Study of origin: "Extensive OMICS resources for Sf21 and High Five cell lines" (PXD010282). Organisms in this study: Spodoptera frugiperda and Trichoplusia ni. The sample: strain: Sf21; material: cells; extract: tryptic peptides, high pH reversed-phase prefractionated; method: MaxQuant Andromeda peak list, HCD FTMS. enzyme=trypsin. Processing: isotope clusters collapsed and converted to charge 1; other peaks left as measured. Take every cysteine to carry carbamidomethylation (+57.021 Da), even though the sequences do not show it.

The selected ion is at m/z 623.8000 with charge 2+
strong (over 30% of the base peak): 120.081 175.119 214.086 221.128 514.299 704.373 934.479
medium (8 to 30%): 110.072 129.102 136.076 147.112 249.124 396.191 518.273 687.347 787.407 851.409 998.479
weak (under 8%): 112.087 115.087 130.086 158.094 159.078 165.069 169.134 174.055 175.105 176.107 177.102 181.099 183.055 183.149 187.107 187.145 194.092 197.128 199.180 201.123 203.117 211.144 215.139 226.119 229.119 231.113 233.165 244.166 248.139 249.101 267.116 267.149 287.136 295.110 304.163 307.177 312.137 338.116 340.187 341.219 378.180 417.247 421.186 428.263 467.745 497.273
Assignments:
| m/z | ion |
|---|---|
| 175.119 | y1 |
| 304.163 | y2 |
| 417.247 | y3 |
| 514.299 | y4 |
| 704.373 | y5 |
| 851.409 | y6 |
| 998.479 | y7 |
| 249.124 | b2 |
| 396.191 | b3 |
| 158.094 | y1-NH3 |
| 287.136 | y2-NH3 |
| 497.273 | y4-NH3 |
| 687.347 | y5-NH3 |
| 787.407 | y6-CH4SO |
| 934.479 | y7-CH4SO |
| 231.113 | b2-H2O |
| 378.180 | b3-H2O |
| 221.128 | a2 |
| 183.149 | internal PI-CO |
| 211.144 | internal PI |
| 267.116 | internal FM[Oxidation]-CO |
| 295.110 | internal FM[Oxidation] |
| 338.116 | internal M[Oxidation]W[Trp->Kynurenin] |
| 340.187 | internal PIE |
| 112.087 | imm. R-NH3 |
| 120.081 | imm. F |
Candidate: TFFM[Oxidation]W[Trp->Kynurenin]PIER (prob. 0.90)
Calculated mass: 1245.5852 Da | Matched intensity: 71% | Bond coverage: 7 of 8 | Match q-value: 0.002